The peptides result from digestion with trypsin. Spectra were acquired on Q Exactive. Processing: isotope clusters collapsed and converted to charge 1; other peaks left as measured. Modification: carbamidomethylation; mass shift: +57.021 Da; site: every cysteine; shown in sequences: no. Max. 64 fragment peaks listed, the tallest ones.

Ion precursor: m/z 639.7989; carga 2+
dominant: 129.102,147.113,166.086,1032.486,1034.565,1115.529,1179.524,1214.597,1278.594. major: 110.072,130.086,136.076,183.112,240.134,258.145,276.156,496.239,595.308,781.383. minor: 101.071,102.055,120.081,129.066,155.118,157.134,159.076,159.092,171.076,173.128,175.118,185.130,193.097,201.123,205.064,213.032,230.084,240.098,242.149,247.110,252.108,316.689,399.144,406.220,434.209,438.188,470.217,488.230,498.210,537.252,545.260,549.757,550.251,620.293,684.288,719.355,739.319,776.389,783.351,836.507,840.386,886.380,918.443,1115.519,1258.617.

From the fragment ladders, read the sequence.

The precursor is at m/z 639.7989, its charge is 2+, and its neutral mass is 1277.583 Da.

In the y series, reading runs from the C-terminus and begins at water plus a proton (19.018):
y1 147.113: +128.095 = K
y2 276.156: +129.043 = E
y4 496.239: +220.083 = a gap consistent with G + Y
y5 595.308: +99.069 = V
y6 781.383: +186.075 = W
y7 918.443: +137.060 = H
y? 1032.486: +114.043 = tentatively N, or G + G
y? 1179.524: +147.038 = M(+15.99)
Last y ion to MH+: 99.07 = V

b ladder (N-terminus first), start = proton (1.007):
b2 247.110: +246.103 = a gap consistent with M(+15.99) + V
b? 498.210: +251.100 = a gap consistent with H + N
b? 684.288: +186.078 = W
b? 783.351: +99.063 = V
b? 840.386: +57.035 = G
From the final b ion to the whole peptide (MH+ minus water): 420.19 = an open gap

Joining the ladders at b 840.386 and y 276.156: 163.06 = Y

Sequence with mass gaps: VM[Oxidation][114.043]HWVGYEK.

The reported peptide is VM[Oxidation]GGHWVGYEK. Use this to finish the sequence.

GG accounts for the 114.043 gap (calc. 114.043).
Its calculated mass is 1277.586 Da, and the precursor gives 1277.583.

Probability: 99%
Labelled peaks:
102.055 immonium E
110.072 immonium H
129.102 y1-H2O
130.086 y1-NH3
136.076 immonium Y
147.113 y1
159.092 immonium W
183.112 b2-CH4SO
205.064 internal M[Oxidation]G
240.134 b3-CH4SO
247.110 b2
252.108 internal GGH
258.145 y2-H2O
276.156 y2
399.144 internal M[Oxidation]GGH
438.188 internal GGHW
470.217 a5
488.230 y8++
496.239 y4
498.210 b5
595.308 y5
620.293 b6-CH4SO
684.288 b6
719.355 b7-CH4SO
781.383 y6
783.351 b7
840.386 b8
918.443 y7
1032.486 y9
1115.519 y10-CH4SO
1179.524 y10
1278.594 p